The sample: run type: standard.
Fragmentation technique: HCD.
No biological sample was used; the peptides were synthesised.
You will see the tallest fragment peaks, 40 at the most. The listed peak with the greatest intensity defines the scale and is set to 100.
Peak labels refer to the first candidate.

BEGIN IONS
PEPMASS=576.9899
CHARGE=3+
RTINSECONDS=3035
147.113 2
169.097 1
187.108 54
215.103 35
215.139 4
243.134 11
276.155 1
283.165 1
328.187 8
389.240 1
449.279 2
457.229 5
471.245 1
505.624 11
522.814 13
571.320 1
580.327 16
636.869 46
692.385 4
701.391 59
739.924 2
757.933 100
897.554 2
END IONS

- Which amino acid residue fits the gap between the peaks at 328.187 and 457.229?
  Spacing 129.042 -> glutamate (E), residue mass 129.043.

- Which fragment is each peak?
  147.113 y1
276.155 y2
389.240 y3
897.554 y8
449.279 y8++
522.814 y9++
580.327 y10++
636.869 y11++
701.391 y12++
757.933 y13++
505.624 y13+++
215.103 b2
328.187 b3
457.229 b4
692.385 y12-H2O++
187.108 a2
169.097 int. PA
215.139 int. LE-CO
243.134 int. LE
471.245 int. LEID

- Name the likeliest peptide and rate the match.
  DVLEIDFPARAILEK
Assignment confidence: almost certain, 99%